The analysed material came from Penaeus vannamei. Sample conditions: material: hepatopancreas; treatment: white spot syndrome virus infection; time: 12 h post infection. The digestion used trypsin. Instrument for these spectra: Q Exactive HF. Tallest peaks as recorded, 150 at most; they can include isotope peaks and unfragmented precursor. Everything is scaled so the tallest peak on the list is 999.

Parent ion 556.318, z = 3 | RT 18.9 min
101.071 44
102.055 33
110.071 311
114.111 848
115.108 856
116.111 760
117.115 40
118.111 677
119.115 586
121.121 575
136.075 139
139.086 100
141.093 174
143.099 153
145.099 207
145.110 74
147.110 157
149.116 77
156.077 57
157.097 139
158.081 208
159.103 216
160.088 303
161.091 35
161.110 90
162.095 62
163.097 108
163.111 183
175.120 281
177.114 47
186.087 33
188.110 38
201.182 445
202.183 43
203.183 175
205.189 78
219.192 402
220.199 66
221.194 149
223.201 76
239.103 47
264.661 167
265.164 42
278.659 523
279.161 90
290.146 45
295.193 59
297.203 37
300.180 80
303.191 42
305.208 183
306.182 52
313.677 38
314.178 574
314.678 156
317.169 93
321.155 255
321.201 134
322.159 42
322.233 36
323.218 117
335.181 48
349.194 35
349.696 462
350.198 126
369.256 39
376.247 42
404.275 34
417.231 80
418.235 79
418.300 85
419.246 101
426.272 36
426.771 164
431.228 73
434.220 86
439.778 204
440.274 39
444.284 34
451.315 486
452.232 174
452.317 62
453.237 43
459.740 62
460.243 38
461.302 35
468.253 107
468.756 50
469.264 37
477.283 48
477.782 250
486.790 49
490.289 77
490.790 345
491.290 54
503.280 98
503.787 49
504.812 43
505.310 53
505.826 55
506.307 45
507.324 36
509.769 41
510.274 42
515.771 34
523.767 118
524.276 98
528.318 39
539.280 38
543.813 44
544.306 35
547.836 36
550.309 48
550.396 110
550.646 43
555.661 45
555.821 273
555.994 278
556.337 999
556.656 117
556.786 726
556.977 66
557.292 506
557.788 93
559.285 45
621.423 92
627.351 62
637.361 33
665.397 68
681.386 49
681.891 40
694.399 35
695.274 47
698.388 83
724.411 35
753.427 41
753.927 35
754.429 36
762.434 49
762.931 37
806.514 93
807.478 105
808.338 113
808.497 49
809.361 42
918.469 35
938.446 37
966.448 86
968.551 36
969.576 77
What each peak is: [(451.315, "y1"), (550.396, "y2"), (621.423, "y3"), (806.514, "y5"), (969.576, "y6"), (278.659, "b3^2"), (627.351, "b4"), (314.178, "b4^2"), (698.388, "b5"), (349.696, "b5^2"), (431.228, "b6^2"), (918.469, "b7"), (459.740, "b7^2"), (523.767, "b8^2"), (559.285, "b9^2"), (528.318, "a3"), (550.309, "precursor-H2O^3"), (101.071, "Imm-Q"), (110.071, "Imm-H"), (136.075, "Imm-Y"), (114.111, "tag reporter"), (115.108, "tag reporter"), (116.111, "tag reporter"), (117.115, "tag reporter"), (118.111, "tag reporter"), (119.115, "tag reporter"), (121.121, "tag reporter"), (279.161, "b3^2 M+1"), (314.678, "b4^2 M+1"), (350.198, "b5^2 M+1"), (452.317, "y1 M+1"), (460.243, "b7^2 M+1"), (550.646, "precursor-H2O^3 M+1")]
Best match: (itraq8)-GGHAAYGQAVK(itraq8)
Conf.: very strong
Next best: none in contention
Monoisotopic mass: 1665.9412 Da
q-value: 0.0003
Protein: Niemann-pick C1 (C7M84_020508, A0A3R7MH51)
Residues: 915-925
Neutral mass: 1665.932 Da